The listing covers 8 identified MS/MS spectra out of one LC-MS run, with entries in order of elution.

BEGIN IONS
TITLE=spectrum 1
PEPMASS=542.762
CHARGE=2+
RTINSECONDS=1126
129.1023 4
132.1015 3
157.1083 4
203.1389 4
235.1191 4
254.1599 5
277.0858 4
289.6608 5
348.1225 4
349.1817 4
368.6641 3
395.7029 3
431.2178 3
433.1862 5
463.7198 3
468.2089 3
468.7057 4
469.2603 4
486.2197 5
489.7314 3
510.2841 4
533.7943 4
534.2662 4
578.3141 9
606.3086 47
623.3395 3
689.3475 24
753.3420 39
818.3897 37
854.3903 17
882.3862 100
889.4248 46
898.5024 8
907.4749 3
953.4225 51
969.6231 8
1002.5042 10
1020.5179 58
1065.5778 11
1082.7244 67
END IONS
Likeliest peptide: RPTNHM(ox)EAL - 99%
Calculated monoisotopic mass: 1083.5131 Da
Peak labels: 132.1015 is y1, 203.1389 is y2, 254.1599 is b2, 606.3086 is b5, 753.3420 is b6, 882.3862 is b7, 953.4225 is b8, 689.3475 is b6-CH4SO, 368.6641 is b6-NH3++, 818.3897 is b7-CH4SO, 433.1862 is b7-NH3++, 889.4248 is b8-CH4SO, 468.2089 is b8-H2O++, 468.7057 is b8-NH3++, 578.3141 is a5, 854.3903 is a7, 277.0858 is int. M(ox)E, 348.1225 is int. M(ox)EA

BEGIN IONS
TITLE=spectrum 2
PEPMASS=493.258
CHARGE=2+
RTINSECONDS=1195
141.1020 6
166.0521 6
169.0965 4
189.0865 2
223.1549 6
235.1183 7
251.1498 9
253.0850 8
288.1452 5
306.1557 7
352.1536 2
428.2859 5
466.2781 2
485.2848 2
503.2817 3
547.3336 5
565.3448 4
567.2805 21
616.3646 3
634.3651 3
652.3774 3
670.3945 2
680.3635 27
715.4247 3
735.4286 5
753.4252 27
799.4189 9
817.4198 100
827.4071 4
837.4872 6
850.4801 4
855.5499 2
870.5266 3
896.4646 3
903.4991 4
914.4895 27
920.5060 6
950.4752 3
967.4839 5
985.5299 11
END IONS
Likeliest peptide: APHLSKVSM(ox) - 98%
Calculated monoisotopic mass: 984.5063 Da
Peak labels: 166.0521 is y1, 253.0850 is y2, 352.1536 is y3, 567.2805 is y5, 680.3635 is y6, 817.4198 is y7, 169.0965 is b2, 306.1557 is b3, 634.3651 is b6, 189.0865 is y2-CH4SO, 503.2817 is y5-CH4SO, 616.3646 is y6-CH4SO, 753.4252 is y7-CH4SO, 799.4189 is y7-H2O, 850.4801 is y8-CH4SO, 896.4646 is y8-H2O, 288.1452 is b3-H2O, 715.4247 is b7-H2O, 141.1020 is a2, 223.1549 is int. HL-CO, 235.1183 is int. PH, 251.1498 is int. HL, 428.2859 is int. LSKV, 466.2781 is int. HLSK

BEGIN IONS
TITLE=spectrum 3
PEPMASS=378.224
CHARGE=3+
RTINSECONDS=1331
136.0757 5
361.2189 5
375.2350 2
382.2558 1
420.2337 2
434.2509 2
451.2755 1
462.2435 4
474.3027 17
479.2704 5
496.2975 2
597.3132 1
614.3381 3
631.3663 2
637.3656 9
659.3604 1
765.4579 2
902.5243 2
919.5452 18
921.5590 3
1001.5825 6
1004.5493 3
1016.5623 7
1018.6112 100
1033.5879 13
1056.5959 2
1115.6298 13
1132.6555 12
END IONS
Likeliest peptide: NPRKYLRSV - 99%
Calculated monoisotopic mass: 1131.6513 Da
Peak labels: 361.2189 is y3, 474.3027 is y4, 637.3656 is y5, 765.4579 is y6, 921.5590 is y7, 1018.6112 is y8, 496.2975 is b4, 659.3604 is b5, 1001.5825 is y8-NH3, 479.2704 is b4-NH3, 631.3663 is a5, 1132.6555 is prec, 382.2558 is int. PRK, 136.0757 is imm(Y)

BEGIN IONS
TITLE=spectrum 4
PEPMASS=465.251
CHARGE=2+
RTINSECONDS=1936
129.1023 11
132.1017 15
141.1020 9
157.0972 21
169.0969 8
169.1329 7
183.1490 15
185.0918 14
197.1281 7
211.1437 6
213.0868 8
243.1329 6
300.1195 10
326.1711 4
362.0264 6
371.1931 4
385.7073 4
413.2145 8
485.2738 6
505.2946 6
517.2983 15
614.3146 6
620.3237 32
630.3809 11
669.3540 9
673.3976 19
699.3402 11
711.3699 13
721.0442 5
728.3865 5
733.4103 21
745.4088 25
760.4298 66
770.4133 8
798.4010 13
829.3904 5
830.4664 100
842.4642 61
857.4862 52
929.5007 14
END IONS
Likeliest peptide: SPDIKQEL - 99%
Calculated monoisotopic mass: 928.4866 Da
Peak labels: 132.1017 is y1, 517.2983 is y4, 630.3809 is y5, 745.4088 is y6, 842.4642 is y7, 185.0918 is b2, 300.1195 is b3, 669.3540 is b6, 798.4010 is b7, 243.1329 is y2-H2O, 371.1931 is y3-H2O, 728.3865 is y6-NH3, 157.0972 is a2, 326.1711 is int. PDI, 485.2738 is int. DIKQ, 711.3699 is int. PDIKQE

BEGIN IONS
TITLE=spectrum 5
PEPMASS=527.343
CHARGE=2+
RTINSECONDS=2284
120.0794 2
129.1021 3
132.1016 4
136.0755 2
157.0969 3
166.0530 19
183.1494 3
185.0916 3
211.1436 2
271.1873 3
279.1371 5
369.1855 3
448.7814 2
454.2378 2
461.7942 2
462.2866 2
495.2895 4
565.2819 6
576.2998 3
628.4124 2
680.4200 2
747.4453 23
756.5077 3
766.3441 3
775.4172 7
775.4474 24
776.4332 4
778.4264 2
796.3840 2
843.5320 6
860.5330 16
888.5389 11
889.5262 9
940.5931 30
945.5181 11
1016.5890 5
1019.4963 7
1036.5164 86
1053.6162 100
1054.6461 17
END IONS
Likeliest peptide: LPSKIRINL - 90%
Calculated monoisotopic mass: 1052.6706 Da
Peak labels: 132.1016 is y1, 628.4124 is y5, 756.5077 is y6, 843.5320 is y7, 940.5931 is y8, 211.1436 is b2, 461.7942 is b8++, 462.2866 is y8-NH3++, 183.1494 is a2

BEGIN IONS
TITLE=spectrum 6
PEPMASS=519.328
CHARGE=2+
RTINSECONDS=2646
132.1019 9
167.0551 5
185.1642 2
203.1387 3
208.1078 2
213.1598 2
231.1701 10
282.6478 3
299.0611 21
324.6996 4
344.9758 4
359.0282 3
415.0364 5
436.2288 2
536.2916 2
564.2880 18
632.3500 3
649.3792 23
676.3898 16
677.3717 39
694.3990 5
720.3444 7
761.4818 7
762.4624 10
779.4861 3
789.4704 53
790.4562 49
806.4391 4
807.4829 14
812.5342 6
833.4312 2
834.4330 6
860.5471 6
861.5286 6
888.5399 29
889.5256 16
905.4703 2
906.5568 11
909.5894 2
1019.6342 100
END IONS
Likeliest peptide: QPARQILVL - 99%
Calculated monoisotopic mass: 1036.6393 Da
Peak labels: 132.1019 is y1, 231.1701 is y2, 812.5342 is y7, 909.5894 is y8, 694.3990 is b6, 807.4829 is b7, 906.5568 is b8, 213.1598 is y2-H2O, 208.1078 is b2-H2O, 436.2288 is b4-NH3, 564.2880 is b5-NH3, 282.6478 is b5-NH3++, 676.3898 is b6-H2O, 677.3717 is b6-NH3, 789.4704 is b7-H2O, 790.4562 is b7-NH3, 888.5399 is b8-H2O, 889.5256 is b8-NH3, 779.4861 is a7

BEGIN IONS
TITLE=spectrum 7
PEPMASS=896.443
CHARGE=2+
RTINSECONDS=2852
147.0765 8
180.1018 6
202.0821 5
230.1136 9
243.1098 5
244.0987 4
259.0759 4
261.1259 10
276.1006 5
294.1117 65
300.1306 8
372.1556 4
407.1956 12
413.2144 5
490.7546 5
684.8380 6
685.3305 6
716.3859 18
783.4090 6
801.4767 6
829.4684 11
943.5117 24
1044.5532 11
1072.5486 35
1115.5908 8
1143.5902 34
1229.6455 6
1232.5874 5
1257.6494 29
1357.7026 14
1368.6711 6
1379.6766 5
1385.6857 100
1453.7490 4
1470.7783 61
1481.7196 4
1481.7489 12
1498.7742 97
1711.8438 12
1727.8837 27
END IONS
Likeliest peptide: GNQLFRINEANQLM(ox)Q - 99%
Calculated monoisotopic mass: 1790.8734 Da
Peak labels: 147.0765 is y1, 294.1117 is y2, 407.1956 is y3, 1379.6766 is y11, 300.1306 is b3, 413.2144 is b4, 716.3859 is b6, 829.4684 is b7, 943.5117 is b8, 1072.5486 is b9, 1143.5902 is b10, 1385.6857 is b12, 1498.7742 is b13, 230.1136 is y2-CH4SO, 276.1006 is y2-H2O, 1368.6711 is b12-NH3, 684.8380 is b12-NH3++, 1481.7489 is b13-NH3, 801.4767 is a7, 1044.5532 is a9, 1115.5908 is a10, 1357.7026 is a12, 1470.7783 is a13, 243.1098 is int. NQ, 261.1259 is int. LM(ox)

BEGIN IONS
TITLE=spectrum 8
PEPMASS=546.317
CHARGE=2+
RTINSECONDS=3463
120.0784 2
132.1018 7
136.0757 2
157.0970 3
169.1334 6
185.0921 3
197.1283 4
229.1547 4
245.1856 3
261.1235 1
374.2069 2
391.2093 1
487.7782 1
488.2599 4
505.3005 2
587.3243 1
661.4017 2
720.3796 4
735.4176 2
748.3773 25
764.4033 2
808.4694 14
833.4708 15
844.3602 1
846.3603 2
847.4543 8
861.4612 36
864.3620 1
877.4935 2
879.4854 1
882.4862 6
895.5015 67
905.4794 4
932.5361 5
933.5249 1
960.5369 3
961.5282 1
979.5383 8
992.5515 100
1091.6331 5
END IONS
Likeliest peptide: VPSFRPYLL - 99%
Calculated monoisotopic mass: 1090.6175 Da
Peak labels: 132.1018 is y1, 245.1856 is y2, 505.3005 is y4, 661.4017 is y5, 808.4694 is y6, 895.5015 is y7, 992.5515 is y8, 197.1283 is b2, 587.3243 is b5, 960.5369 is b8, 877.4935 is y7-H2O, 487.7782 is y8-H2O++, 169.1334 is a2, 932.5361 is a8, 157.0970 is int. PS-CO, 185.0921 is int. PS, 261.1235 is int. PY, 374.2069 is int. PYL, 391.2093 is int. SFR, 488.2599 is int. PSFR, 748.3773 is int. PSFRPY, 120.0784 is imm(F), 136.0757 is imm(Y)

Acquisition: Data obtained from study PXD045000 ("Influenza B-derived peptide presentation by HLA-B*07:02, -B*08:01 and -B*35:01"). This one is from Homo sapiens. Conditions of this sample: strain: C1R.B*07:02; material: B-lymphoblastoid cells; genotype: transfected with HLA-B*07:02; treatment: uninfected; extract: HLA class I peptides immunopurified with W6/32 antibody; fraction: pool 2. These are peptides measured without any protease digest. Source instrument: Q Exactive.